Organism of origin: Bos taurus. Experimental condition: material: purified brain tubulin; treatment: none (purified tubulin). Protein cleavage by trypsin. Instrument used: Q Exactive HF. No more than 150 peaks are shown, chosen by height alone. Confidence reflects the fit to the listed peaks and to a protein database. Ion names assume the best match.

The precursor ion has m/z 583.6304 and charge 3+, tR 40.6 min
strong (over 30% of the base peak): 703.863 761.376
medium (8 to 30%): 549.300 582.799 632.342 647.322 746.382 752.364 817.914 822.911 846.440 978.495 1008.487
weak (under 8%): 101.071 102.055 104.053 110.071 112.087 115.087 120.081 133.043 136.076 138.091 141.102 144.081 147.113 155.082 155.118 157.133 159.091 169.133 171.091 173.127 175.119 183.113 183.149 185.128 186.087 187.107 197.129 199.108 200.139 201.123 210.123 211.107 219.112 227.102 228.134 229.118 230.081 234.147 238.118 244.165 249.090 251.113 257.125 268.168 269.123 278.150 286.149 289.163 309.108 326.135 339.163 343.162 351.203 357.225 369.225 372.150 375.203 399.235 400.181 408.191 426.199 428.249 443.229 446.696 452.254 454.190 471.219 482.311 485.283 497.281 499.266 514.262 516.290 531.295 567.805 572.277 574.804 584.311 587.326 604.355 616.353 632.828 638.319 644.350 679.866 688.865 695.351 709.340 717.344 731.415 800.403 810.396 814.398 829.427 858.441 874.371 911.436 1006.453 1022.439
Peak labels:
175.119 y1 +R
289.163 y2 +N
516.290 y4 +NL
647.322 y5 +M
810.396 y6 +Y
911.436 y7 +T
1008.487 y8 +P
703.863 y11^2 +IER
761.376 y12^2 +D
817.914 y13^2 +L
228.134 b2 +NL
343.162 b3 +D
499.266 y4-17
638.319 y10-18^2
695.351 y11-17^2
752.364 y12-18^2
210.123 b2-18
211.107 b2-17
326.135 b3-17
200.139 a2
199.108 int. PT
201.123 int. LD-28
229.118 int. LD
286.149 int. ER
399.235 int. IER
514.262 int. DIER
102.055 imm. E
104.053 imm. M
112.087 imm. R-17
136.076 imm. Y
Proposed sequence: NLDIERPTYMNLNR (near certain)
Modifications: none; Formula: C74H121N23O24S; Precursor mass error: +1.0 ppm; Explained intensity: 55%; Backbone bonds with an ion: 10 of 13; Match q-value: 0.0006; Protein: Tubulin alpha chain (LOC100141266, A0AAF6ZD99); Species: Bos taurus; Precursor neutral mass: 1747.869 Da; Stretches of unproven order: I4-R6, N11-L12